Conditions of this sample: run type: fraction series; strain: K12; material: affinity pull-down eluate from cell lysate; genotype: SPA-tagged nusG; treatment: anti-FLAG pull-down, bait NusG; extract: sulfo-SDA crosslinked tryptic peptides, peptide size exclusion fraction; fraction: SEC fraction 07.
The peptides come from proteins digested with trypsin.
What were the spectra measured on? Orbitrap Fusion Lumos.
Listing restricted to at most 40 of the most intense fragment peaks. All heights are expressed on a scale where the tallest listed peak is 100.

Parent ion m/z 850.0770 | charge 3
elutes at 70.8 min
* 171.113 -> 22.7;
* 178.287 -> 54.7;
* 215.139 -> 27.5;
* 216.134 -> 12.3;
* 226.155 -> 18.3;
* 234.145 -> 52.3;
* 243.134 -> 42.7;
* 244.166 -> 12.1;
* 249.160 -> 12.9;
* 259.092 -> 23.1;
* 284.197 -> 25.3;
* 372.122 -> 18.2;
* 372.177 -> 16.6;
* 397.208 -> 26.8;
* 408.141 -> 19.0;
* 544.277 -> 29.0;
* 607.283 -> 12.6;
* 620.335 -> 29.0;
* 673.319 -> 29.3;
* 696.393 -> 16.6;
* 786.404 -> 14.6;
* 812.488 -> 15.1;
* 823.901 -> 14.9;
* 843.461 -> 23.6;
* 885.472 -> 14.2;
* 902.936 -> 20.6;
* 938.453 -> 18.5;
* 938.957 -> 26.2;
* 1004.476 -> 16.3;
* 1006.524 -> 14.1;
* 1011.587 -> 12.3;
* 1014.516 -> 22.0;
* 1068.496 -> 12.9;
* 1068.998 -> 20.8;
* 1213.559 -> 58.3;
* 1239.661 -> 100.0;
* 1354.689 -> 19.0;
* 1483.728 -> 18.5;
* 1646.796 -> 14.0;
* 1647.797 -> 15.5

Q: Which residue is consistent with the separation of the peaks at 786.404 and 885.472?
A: They sit 99.068 apart, and that matches valine (V) (residue mass 99.068).

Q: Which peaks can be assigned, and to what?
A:
234.145	y2
397.208	y3
544.277	y4
786.404	y6
885.472	y7
1014.516	y8
1239.661	y10
620.335	y10^2+
1354.689	y11
1483.728	y12
1646.796	y13
823.901	y13^2+
902.936	y15^2+
1068.496	y18^2+
171.113	b2
284.197	b3
673.319	b6
938.453	b17^2+
216.134	y2-18
215.139	internal-IE-28
226.155	internal-PK
243.134	internal-IE
259.092	internal-EE
372.177	internal-IEE
408.141	internal-YED
696.393	internal-PKEVIE
938.957	b17^2+ 13C
1068.998	y18^2+ 13C
1647.797	y13 13C

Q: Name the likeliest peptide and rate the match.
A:
  GLIEEMASAYEDPKEVIEFYSK: near certain

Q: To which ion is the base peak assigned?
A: m/z 1239.661 = y10; the last 10 residues (PKEVIEFYSK), charge 1+.